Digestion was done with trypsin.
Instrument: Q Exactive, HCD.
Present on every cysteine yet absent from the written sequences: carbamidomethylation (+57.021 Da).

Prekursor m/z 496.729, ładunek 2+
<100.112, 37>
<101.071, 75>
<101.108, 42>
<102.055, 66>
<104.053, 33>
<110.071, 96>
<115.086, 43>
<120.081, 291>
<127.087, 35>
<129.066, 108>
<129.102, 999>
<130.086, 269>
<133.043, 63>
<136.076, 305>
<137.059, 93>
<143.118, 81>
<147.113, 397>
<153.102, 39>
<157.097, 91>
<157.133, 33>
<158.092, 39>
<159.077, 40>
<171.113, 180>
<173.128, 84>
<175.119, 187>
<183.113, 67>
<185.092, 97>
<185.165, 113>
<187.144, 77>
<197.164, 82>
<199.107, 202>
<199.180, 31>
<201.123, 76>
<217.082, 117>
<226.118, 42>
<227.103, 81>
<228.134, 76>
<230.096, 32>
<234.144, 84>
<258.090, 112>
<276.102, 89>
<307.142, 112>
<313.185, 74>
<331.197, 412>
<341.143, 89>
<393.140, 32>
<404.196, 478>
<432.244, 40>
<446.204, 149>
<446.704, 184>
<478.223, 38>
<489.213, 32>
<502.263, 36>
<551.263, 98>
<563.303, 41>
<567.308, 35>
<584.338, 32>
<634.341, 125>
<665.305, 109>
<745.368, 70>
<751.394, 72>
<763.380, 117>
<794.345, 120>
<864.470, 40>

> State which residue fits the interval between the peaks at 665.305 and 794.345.
The gap is 129.040, which matches glutamate (E), residue mass 129.043.

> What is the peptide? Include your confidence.
TPENFPCK, probability 99%

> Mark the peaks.
101.108 Imm-K, 102.055 Imm-E, 120.081 Imm-F, 129.102 y1-H2O, 130.086 y1-NH3, 133.043 Imm-C(cam), 147.113 y1, 171.113 a2, 199.107 b2, 307.142 y2, 341.143 internal-PEN, 404.196 y3, 446.204 y7++, 551.263 y4, 665.305 y5, 794.345 y6
Another precursor seems to contribute: AGVETTTPSK (2+), giving 129.066 b2, 228.134 b3, 234.144 y2, 331.197 y3, 432.244 y4, 634.341 y6, 763.380 y7